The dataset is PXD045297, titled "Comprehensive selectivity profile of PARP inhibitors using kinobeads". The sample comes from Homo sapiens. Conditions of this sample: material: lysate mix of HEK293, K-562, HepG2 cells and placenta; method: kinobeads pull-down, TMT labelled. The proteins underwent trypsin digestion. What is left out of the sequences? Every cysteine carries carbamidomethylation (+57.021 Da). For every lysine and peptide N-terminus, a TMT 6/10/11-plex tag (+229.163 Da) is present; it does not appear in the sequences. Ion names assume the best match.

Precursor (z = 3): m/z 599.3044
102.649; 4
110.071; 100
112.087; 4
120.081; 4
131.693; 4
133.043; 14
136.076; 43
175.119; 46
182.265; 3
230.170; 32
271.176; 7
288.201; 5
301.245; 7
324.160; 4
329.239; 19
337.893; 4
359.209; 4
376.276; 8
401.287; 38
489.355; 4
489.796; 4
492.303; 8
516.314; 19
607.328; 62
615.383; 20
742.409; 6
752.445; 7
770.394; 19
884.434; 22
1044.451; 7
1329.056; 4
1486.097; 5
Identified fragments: y1 (175.119), y2 (288.201), y3 (401.287), y4 (516.314), y5 (615.383), y6 (752.445), b1 (329.239), b2 (492.303), b3 (607.328), b4 (770.394), b5 (884.434), y2-NH3 (271.176), a1 (301.245), imm. H (110.071), imm. R-NH3 (112.087), imm. C(cam) (133.043), imm. Y (136.076), tag ion (230.170)
Possible peptides:
1. VYDYNCHVDLIR: 0.99
Modified residues: only the fixed ones
Precursor error: -0.7 ppm
Share of listed intensity explained: 88%
Bonds covered: 11 of 11
From protein: Spliceosome associated factor 3, U4/U6 recycling protein (SART3, Q15020)
Residues: 109-120